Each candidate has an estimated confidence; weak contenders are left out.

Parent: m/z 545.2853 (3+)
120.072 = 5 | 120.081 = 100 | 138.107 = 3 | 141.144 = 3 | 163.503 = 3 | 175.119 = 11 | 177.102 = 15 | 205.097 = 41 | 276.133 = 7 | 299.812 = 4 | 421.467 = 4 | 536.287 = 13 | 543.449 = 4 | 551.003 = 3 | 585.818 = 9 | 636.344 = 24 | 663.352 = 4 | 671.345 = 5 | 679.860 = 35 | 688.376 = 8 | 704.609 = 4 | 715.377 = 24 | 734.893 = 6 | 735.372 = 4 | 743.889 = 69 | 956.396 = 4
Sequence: FGASTVTQHTTTARR
Certainty: near certain, 99%
PTMs: none
Monoisotopic mass: 1632.8332 Da
Precursor mass error: +0.5 ppm
Cleavages seen: 7 of 14
Measured neutral mass: 1632.834 Da
Order taken from the database: T7-R14
Peak identities:
* 120.081 = imm. F
* 175.119 = y1
* 177.102 = a2
* 205.097 = b2
* 276.133 = b3
* 536.287 = y9²⁺
* 585.818 = y10²⁺
* 636.344 = y11²⁺
* 671.345 = y12-NH3²⁺
* 679.860 = y12²⁺
* 688.376 = y6-NH3
* 715.377 = y13²⁺
* 735.372 = y14-NH3²⁺
* 743.889 = y14²⁺

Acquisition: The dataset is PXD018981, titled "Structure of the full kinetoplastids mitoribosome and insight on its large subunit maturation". Species listed for the study: Leishmania tarentolae and Trypanosoma cruzi cruzi. Protein digestion was performed with trypsin. Data were collected on Q Exactive.